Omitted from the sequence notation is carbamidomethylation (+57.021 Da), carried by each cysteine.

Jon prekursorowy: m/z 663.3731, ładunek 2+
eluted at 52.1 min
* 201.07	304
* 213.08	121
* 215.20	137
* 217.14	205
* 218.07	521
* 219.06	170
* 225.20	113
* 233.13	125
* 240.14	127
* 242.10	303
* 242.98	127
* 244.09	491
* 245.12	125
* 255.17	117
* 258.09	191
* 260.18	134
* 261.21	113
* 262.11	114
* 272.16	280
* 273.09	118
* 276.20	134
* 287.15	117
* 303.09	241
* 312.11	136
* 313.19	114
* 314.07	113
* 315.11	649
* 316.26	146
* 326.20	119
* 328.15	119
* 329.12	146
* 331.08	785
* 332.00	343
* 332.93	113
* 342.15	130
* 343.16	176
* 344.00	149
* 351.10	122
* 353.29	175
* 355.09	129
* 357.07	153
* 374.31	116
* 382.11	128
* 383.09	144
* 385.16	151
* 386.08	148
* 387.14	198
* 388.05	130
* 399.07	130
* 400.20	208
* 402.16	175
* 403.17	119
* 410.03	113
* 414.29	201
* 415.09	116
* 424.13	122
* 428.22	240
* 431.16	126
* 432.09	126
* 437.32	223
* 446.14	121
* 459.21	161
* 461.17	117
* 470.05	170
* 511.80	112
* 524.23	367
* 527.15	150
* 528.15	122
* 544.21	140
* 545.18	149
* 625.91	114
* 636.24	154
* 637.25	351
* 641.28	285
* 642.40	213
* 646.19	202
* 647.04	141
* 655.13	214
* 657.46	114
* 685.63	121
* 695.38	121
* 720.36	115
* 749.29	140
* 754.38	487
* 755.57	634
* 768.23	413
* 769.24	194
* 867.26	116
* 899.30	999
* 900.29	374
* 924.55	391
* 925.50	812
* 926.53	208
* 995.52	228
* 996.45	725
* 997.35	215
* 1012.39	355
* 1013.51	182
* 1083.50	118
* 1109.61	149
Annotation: 218.07 = b2, 272.16 = y2, 303.09 = a3, 331.08 = b3, 343.16 = y3, 402.16 = b4, 414.29 = y4, 431.16 = a5, 459.21 = b5, 527.15 = y5, 641.28 = y6, 754.38 = y7, 924.55 = y9, 995.52 = y10
Proposed sequence: CGLAGIINLAAPR
Assignment confidence: confident, 99%
Runners-up: n/a
Modifications: only the fixed ones
Elemental formula: C57H100N18O16S
Share of listed intensity explained: 19%
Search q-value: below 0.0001
Taxon: Bacillus subtilis
Precursor neutral mass: 1324.732 Da
Stretches of unproven order: C1-G2, P12-R13

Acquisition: Source organism: Bacillus subtilis subsp. subtilis NCIB 3610 = ATCC 6051 = DSM 10. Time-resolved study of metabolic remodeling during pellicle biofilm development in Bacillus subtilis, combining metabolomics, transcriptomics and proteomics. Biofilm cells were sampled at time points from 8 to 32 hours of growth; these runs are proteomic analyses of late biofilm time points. Protein digestion was performed with trypsin. Precursor fragmentation: HCD. Fragments were measured at unit resolution, so match them within 0.5 m/z.